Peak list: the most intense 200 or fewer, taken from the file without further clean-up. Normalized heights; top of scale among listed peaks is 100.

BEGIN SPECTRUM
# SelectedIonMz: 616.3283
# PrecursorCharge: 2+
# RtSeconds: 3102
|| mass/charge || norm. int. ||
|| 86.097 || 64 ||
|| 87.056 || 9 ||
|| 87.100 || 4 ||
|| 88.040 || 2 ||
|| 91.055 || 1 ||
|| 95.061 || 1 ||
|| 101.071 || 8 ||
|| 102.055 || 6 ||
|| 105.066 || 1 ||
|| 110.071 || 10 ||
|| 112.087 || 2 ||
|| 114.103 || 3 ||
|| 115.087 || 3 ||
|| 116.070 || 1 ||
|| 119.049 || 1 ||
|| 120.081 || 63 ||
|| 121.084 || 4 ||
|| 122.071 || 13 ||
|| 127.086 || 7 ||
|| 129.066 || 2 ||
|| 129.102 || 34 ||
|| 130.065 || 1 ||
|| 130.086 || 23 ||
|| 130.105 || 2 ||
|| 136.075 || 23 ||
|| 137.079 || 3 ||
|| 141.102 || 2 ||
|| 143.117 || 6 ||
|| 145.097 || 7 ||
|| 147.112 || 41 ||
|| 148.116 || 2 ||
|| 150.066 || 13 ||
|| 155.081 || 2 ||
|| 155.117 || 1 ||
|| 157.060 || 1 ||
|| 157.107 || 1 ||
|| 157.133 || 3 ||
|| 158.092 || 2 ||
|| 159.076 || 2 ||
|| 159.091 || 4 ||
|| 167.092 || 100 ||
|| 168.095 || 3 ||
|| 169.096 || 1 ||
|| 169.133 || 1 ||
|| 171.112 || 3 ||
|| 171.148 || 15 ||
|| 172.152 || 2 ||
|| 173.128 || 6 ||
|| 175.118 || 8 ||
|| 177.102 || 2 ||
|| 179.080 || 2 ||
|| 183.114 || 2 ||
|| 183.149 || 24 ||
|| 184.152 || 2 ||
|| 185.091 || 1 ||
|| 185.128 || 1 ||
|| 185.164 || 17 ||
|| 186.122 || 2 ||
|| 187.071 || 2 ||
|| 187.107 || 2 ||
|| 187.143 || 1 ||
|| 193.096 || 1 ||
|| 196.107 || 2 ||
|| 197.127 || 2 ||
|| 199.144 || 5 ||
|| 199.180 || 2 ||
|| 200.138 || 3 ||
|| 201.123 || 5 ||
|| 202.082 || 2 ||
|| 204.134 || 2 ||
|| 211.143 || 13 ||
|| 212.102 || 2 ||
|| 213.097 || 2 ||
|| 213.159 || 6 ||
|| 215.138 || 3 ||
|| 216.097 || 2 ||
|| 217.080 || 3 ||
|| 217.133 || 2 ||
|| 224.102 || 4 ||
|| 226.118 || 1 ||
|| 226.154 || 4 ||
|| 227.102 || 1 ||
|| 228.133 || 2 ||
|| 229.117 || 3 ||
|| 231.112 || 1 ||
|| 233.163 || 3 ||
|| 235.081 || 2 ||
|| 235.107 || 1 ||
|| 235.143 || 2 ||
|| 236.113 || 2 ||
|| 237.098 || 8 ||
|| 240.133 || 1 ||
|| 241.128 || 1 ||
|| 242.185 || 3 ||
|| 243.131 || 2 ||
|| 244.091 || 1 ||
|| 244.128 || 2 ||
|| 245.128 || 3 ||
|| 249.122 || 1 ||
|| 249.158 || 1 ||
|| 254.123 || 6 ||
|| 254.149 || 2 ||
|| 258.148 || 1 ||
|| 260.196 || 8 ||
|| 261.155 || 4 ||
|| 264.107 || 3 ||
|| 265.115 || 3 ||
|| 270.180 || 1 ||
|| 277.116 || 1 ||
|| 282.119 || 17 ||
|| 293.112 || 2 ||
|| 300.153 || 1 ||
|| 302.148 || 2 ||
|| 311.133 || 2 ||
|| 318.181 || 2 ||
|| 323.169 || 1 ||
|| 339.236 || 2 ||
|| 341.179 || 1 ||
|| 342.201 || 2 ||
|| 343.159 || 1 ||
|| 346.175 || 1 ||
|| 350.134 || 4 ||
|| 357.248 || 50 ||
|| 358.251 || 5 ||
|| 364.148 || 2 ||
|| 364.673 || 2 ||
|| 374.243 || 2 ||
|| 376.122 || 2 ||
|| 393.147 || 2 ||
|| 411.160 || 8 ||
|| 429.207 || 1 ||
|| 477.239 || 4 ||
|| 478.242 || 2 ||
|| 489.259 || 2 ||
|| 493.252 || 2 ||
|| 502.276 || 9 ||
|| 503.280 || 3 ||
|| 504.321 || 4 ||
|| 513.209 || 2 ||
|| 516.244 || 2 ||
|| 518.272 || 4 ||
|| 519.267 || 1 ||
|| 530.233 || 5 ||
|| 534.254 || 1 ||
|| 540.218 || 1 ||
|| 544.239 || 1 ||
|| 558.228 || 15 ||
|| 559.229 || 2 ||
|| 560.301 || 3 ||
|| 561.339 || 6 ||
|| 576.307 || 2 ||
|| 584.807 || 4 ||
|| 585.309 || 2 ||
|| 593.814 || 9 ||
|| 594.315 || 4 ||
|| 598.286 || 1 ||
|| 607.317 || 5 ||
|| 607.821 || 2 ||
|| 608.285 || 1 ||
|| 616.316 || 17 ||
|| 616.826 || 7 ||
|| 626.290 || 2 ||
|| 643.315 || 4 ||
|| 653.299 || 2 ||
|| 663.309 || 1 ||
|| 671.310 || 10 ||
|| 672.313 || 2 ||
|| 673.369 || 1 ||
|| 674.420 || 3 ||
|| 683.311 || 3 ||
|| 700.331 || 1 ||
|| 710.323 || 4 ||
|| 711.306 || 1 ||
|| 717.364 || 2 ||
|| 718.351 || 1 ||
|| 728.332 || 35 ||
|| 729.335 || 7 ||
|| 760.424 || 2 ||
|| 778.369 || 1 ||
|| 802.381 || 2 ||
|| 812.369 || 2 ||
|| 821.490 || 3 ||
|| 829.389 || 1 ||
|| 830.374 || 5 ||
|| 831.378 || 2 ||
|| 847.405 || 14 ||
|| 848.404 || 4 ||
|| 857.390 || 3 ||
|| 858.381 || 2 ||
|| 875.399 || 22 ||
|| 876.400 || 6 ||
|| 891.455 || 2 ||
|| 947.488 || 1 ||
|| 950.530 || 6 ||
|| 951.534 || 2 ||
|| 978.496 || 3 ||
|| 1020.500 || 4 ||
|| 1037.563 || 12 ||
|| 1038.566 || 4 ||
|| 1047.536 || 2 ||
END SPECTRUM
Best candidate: H(cam)SEFIGFPIK [low]; else (cam)-HSEFIGFPIK [low]
The doubt is over which residue is modified.
Protein match: Heat shock protein 90 (Q5DK78); Taxon: Phaeodactylum tricornutum
Peak labels under the best match: imm L/I = 86.097; imm L/I iso1 = 87.100; imm E = 102.055; imm H = 110.071; imm F = 120.081; imm F iso1 = 121.084; y1-H2O = 129.102; y1-NH3 = 130.086; y1-H2O iso1 = 130.105; internal-IG-CO = 143.117; y1 = 147.112; y1 iso1 = 148.116; a1 = 167.092; a1 iso1 = 168.095; internal-IG = 171.112; internal-PI-CO = 183.149; internal-PI-CO iso1 = 184.152; internal-PI = 211.143; internal-SE = 217.080; internal-FP-CO = 217.133; y2-H2O = 242.185; internal-FP = 245.128; internal-EF-CO = 249.122; a2 = 254.123; y2 = 260.196; b2-H2O = 264.107; internal-EF = 277.116; b2 = 282.119; internal-GFP = 302.148; internal-FIG = 318.181; y3-H2O = 339.236; y3 = 357.248; y3 iso1 = 358.251; internal-SEF = 364.148; b6++ = 364.673; b3-H2O = 393.147; b3 = 411.160; y4 = 504.321; a4 = 530.233; b4-H2O = 540.218; b4 = 558.228; b4 iso1 = 559.229; y5 = 561.339; p-H2O++ = 607.317; p-H2O++ iso1 = 607.821; a5 = 643.315; b5-H2O = 653.299; b5 = 671.310; b5 iso1 = 672.313; y6 = 674.420; b6-H2O = 710.323; b6 = 728.332; b6 iso1 = 729.335; y7 = 821.490; a7 = 847.405; a7 iso1 = 848.404; b7-H2O = 857.390; b7 = 875.399; b7 iso1 = 876.400; y8 = 950.530; y8 iso1 = 951.534; y9 = 1037.563; y9 iso1 = 1038.566

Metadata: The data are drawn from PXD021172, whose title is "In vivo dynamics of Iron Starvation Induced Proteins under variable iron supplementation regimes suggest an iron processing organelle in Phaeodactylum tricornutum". Source organism: Phaeodactylum tricornutum. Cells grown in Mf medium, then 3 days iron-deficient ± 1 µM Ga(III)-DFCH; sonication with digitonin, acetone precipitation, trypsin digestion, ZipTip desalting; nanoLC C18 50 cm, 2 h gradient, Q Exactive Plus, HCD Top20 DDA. The sample: material: cells. enzyme=trypsin. Instrument = Q Exactive Plus.